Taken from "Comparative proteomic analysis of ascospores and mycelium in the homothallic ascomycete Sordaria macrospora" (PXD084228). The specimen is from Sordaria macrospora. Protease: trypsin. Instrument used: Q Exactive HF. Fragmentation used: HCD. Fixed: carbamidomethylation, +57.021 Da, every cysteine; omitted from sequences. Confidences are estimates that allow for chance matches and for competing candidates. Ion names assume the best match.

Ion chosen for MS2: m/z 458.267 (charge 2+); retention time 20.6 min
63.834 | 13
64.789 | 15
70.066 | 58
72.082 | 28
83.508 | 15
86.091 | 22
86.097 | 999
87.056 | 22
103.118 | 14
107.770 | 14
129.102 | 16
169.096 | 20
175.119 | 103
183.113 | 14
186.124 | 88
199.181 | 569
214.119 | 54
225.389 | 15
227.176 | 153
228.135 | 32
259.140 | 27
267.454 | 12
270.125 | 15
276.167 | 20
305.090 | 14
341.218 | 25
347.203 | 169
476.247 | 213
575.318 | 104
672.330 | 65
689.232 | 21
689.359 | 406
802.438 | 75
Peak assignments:
- 175.119: y1 +R
- 276.167: y2 +T
- 347.203: y3 +A
- 476.247: y4 +E
- 575.318: y5 +V
- 689.359: y6 +N
- 802.438: y7 +L
- 227.176: b2 +LL
- 341.218: b3 +N
- 259.140: y2-17
- 672.330: y6-17
- 199.181: a2
- 186.124: NV-28 internal
- 214.119: NV internal
- 228.135: LN internal
- 72.082: Imm-V
- 86.097: Imm-L/I
- 87.056: Imm-N
Plausible peptides: {"LLNVEATR": "99%"}
Formula: C39H70N12O13
Calculated monoisotopic mass: 914.5185 Da
Explained intensity: 92%
Bonds covered: 7 of 7
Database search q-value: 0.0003
Organism: Sordaria macrospora
Observed mass: 914.519 Da
Order taken from the database: none